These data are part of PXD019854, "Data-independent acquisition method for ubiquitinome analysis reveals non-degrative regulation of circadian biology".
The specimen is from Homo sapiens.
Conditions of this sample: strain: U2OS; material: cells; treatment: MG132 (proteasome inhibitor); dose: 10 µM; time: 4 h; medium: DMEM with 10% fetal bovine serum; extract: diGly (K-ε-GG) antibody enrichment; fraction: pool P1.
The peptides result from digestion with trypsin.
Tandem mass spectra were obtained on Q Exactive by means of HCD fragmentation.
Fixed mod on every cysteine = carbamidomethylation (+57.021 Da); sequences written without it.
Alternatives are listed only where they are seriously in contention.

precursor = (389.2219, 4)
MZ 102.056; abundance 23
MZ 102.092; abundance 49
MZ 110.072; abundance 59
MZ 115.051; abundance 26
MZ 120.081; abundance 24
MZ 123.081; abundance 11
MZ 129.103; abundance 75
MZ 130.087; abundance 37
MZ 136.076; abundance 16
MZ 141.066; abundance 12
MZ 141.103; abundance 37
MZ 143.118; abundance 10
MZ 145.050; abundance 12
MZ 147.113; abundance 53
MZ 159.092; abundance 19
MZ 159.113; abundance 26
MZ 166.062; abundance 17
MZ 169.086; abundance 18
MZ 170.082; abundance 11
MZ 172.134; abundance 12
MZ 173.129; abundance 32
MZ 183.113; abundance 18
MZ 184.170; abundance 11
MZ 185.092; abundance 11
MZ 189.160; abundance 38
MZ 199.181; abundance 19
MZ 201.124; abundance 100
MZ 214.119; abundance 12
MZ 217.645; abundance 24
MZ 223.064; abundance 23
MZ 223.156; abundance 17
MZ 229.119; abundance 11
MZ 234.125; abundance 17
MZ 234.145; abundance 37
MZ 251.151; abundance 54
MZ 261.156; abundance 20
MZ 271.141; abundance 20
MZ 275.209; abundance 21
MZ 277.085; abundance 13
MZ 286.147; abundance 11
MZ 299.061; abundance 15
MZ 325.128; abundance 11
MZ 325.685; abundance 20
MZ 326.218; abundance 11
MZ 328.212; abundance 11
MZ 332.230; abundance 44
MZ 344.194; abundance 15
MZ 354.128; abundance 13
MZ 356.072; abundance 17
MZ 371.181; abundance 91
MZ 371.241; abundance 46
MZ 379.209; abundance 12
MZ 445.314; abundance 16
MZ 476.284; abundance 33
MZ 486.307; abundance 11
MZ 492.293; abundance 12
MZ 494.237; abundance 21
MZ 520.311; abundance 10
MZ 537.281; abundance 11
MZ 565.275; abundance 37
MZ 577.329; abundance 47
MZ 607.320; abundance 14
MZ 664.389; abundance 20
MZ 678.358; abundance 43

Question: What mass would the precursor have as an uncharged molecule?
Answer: The neutral mass is 1552.858 Da, from (m/z − 1.00728) × 4.

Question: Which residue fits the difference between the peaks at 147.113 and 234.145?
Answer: The gap amounts to 87.032; the matching residue is serine (S) at residue mass 87.032.

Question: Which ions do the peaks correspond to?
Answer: [(147.113, "y1"), (234.145, "y2"), (476.284, "y3"), (577.329, "y4"), (494.237, "b5"), (565.275, "b6"), (678.358, "b7"), (129.103, "y1-18"), (130.087, "y1-17"), (537.281, "a6"), (379.209, "int(LHGA)"), (110.072, "imm. H")]

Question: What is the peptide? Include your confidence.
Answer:
* ADLHGAIISVTK[+114.0429]SK, near certain

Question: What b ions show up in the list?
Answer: b5, b6 and b7.

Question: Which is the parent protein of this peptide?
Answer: Ribonuclease P protein subunit p29 (POP4, O95707), residues 133 to 146.

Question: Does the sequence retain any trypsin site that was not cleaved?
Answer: The peptide contains none.